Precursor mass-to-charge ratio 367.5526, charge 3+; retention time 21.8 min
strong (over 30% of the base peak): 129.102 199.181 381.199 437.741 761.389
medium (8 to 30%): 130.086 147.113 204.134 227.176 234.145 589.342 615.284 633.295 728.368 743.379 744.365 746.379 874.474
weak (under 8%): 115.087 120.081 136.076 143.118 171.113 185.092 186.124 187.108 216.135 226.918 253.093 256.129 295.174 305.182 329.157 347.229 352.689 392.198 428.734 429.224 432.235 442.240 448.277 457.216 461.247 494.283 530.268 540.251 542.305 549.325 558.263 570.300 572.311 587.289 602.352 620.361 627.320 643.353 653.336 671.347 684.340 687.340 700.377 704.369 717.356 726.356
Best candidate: LIIGDRQTGK - confident
Formula: C47H85N15O15
Precursor error: +0.9 ppm
Bond coverage: 8 of 9
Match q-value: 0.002
Fragment ions: 129.102 -> y1-H2O; 130.086 -> y1-NH3; 143.118 -> IG-CO internal; 147.113 -> y1; 171.113 -> IG internal; 186.124 -> y2-H2O; 187.108 -> y2-NH3; 199.181 -> a2; 204.134 -> y2; 227.176 -> b2; 295.174 -> y5^2; 305.182 -> y3; 329.157 -> GDR internal; 352.689 -> y6^2; 381.199 -> y7^2; 428.734 -> y8-H2O^2; 429.224 -> y8-NH3^2; 437.741 -> y8^2; 442.240 -> IGDR internal; 457.216 -> GDRQ internal; 494.283 -> y9^2; 572.311 -> y5-NH3; 589.342 -> y5; 687.340 -> y6-NH3; 704.369 -> y6; 743.379 -> y7-H2O; 744.365 -> y7-NH3; 761.389 -> y7; 874.474 -> y8

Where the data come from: The digestion used trypsin. Instrument used: Orbitrap Exploris 480. Fragmentation used: HCD.